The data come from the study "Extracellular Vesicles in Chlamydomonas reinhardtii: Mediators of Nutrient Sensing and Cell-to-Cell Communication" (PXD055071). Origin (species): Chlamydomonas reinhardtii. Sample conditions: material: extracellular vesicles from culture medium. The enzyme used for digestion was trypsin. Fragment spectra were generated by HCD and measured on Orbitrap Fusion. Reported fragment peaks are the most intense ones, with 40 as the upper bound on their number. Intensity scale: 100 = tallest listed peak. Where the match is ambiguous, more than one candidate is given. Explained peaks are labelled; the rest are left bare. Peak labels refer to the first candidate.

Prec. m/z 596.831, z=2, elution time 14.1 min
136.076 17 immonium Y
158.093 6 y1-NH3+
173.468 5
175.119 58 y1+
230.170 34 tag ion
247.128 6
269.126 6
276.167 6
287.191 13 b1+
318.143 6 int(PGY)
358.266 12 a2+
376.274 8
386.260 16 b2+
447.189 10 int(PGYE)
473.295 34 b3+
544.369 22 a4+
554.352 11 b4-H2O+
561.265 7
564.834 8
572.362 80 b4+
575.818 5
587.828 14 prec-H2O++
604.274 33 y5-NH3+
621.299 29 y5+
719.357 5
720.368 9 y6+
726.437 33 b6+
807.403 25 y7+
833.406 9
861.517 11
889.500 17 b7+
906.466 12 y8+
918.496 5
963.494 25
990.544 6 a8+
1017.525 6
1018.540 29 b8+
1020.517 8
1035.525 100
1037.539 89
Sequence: [TMT6plex]-GVSVPGYER (99%)
Chemical formula: C50[13C]4H86N13[15N]O16
Calculated monoisotopic mass: 1191.6451 Da
Bond coverage: 7 of 8
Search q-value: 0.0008
Source protein: methylmalonate-semialdehyde dehydrogenase (CoA acylating) (CHLRE_16g675650v5, A8J3L9)
Position in protein: 384-392
Organism: Chlamydomonas reinhardtii
Order not fixed by the main ion series: P5-G6